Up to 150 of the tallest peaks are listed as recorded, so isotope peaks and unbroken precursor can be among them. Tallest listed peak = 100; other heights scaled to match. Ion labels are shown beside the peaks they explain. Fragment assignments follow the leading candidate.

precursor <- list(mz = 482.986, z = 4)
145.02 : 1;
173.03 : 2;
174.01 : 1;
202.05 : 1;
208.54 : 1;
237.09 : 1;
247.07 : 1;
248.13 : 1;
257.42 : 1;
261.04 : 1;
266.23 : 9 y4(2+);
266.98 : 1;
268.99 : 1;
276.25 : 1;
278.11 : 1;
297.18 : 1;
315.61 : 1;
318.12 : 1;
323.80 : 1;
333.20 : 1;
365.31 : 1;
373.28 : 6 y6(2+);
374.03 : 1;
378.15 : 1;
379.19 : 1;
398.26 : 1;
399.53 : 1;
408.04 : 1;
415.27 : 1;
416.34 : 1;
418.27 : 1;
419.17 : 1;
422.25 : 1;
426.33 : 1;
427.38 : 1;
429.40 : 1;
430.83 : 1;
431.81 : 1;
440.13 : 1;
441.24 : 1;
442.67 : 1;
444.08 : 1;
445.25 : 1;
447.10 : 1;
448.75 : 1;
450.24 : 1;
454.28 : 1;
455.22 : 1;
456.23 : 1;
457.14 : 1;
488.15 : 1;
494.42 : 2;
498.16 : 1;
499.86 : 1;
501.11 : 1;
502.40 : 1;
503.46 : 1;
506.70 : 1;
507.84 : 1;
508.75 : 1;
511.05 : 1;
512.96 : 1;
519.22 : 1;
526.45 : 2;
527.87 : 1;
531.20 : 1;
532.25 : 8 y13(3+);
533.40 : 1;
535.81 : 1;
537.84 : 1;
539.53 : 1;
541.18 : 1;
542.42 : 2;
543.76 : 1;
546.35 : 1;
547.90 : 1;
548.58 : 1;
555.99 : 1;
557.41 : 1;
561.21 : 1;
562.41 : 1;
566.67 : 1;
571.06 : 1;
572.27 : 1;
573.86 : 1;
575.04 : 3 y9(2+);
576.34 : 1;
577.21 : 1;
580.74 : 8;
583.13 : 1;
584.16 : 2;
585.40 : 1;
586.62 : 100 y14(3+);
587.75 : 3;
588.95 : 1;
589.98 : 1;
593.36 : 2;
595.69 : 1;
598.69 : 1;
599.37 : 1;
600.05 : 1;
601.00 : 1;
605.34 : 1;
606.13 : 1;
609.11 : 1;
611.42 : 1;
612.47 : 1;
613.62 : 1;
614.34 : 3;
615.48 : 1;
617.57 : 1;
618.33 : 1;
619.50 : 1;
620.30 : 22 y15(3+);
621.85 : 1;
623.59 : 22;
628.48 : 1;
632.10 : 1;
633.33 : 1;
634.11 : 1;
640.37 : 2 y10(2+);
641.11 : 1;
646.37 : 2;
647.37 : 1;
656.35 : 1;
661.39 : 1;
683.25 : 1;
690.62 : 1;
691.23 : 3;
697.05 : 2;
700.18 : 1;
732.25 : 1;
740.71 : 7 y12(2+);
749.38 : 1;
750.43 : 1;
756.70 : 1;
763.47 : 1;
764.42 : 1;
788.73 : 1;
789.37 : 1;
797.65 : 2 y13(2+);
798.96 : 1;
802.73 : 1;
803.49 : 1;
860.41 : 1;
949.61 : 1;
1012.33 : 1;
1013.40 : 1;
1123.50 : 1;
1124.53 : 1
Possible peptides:
1. ATYNSIMKC[Carbamidomethyl]DVDIRKD	99%
Mods: carbamidomethylation on C9
Explained intensity: 60%
Backbone bonds with an ion: 8 of 15
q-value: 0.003
From protein: Actin (act1, P10989)
Organism: Schizosaccharomyces pombe
Cleavage: one end was not made by the enzyme
Residues whose order the peaks leave open: S5-I6, K8-D10, V11-D12, I13-D16

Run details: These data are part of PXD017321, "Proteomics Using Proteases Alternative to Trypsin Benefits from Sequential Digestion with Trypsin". Sample organism: Schizosaccharomyces pombe OY26. The sample: strain: oy26; material: whole cell lysate; extract: in-gel digest with GluC. The digesting enzyme was Glu-C. MS2 spectra: CID, acquired on LTQ Orbitrap Elite. Fragments were measured at unit resolution, so match them within 0.5 m/z.